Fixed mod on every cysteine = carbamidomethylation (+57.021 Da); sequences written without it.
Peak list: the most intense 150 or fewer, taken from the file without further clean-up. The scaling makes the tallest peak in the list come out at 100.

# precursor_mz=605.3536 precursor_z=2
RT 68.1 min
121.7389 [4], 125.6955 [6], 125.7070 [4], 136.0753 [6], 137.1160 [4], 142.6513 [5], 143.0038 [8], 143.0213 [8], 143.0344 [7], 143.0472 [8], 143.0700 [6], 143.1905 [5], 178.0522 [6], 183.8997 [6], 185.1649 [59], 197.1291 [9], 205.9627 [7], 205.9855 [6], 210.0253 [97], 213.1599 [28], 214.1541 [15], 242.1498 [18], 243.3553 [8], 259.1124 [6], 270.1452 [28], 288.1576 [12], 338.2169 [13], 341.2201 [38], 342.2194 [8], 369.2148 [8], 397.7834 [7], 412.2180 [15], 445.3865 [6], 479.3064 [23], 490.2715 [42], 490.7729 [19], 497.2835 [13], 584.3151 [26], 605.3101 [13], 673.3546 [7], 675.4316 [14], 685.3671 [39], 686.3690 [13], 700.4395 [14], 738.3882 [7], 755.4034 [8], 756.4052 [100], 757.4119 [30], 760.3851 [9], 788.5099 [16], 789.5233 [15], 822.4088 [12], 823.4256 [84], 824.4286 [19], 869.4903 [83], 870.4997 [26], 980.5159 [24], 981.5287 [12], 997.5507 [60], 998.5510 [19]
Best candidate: VIQIATSSSTAK[+4.0251], 0.99
Precursor mass error: +1.0 ppm
Explained intensity: 54%
Backbone bonds with an ion: 6 of 11
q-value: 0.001
Protein: ATP-dependent RNA helicase DHX30 (DHX30, Q7L2E3)
Location: 252-263
Species: Homo sapiens
Assignments: 185.1649 (a2); 213.1599 (b2); 214.1541 (internal IQ-CO); 242.1498 (internal IQ); 341.2201 (b3); 490.2715 (y10-H2O++); 490.7729 (y10-H2O++ M+1); 497.2835 (y5); 584.3151 (y6); 685.3671 (y7); 686.3690 (y7 M+1); 738.3882 (y8-H2O); 756.4052 (y8); 757.4119 (y8 M+1); 869.4903 (y9); 870.4997 (y9 M+1); 980.5159 (y10-NH3); 997.5507 (y10); 998.5510 (y10 M+1)

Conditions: The sample derives from Homo sapiens. The sample: strain: HEK293T; material: cells; extract: FLAG pull-down of PP7-tagged RNA. Peptides were produced with trypsin as the protease. Note that the data were acquired on Orbitrap Fusion with HCD fragmentation.